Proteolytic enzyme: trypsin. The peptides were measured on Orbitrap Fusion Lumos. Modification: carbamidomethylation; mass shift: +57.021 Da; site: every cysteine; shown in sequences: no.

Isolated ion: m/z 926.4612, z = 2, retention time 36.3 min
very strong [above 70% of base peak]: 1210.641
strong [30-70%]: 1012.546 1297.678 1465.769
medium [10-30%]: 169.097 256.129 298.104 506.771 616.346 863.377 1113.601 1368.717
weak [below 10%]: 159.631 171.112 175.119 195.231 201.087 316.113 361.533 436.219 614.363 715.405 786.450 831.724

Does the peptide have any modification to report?
None.

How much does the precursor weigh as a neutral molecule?
1850.908 Da, found by subtracting 1.00728 from the m/z and multiplying the difference by 2.

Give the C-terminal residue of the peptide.
Arginine (R).

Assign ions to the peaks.
y1+ = 175.12; y6+ = 616.35; y7+ = 715.41; y8+ = 786.45; y10+ = 1012.55; y10++ = 506.77; y11+ = 1113.60; y12+ = 1210.64; y13+ = 1297.68; y14+ = 1368.72; y15+ = 1465.77; b3+ = 316.11; b3-H2O+ = 298.10; internal-AP = 169.10; internal-AV = 171.11; internal-EA = 201.09; internal-PAS = 256.13

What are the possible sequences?
1) EGEAPASPTPEAVASPVSR | 99%

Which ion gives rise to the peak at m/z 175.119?
For m/z 175.119, the assignment is y1+: the last residue (R), charge 1+.

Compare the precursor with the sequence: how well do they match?
The expected m/z is 926.4578, making the error +3.7 ppm.